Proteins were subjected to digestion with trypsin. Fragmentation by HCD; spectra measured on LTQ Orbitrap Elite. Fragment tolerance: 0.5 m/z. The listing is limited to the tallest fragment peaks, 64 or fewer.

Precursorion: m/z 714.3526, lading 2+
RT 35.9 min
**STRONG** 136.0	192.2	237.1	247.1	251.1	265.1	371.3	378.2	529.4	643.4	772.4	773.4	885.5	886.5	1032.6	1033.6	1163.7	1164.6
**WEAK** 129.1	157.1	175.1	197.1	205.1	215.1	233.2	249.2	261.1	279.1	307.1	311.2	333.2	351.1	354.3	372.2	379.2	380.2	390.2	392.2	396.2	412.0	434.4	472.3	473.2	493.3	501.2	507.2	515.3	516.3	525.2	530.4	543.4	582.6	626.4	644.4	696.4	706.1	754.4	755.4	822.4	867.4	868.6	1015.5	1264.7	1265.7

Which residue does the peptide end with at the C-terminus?
That is arginine (R).

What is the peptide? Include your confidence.
YTMFLENGTPVR
Est. probability: 99%

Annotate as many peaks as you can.
y1-18: 157.1
y1: 175.1
a2: 237.1
b2-18: 247.1
b2: 265.1
y3-17: 354.3
y3: 371.3
y3 isotope: 372.2
b3-18: 378.2
b3: 396.2
y4: 472.3
a4: 515.3
b4-18: 525.2
y5: 529.4
y5 isotope: 530.4
b4: 543.4
y6-17: 626.4
y6: 643.4
y6 isotope: 644.4
y7-18: 754.4
y7: 772.4
y7 isotope: 773.4
y8-18: 867.4
y8: 885.5
y8 isotope: 886.5
y9-17: 1015.5
y9: 1032.6
y9 isotope: 1033.6
y10: 1163.7
y10 isotope: 1164.6
y11: 1264.7
y11 isotope: 1265.7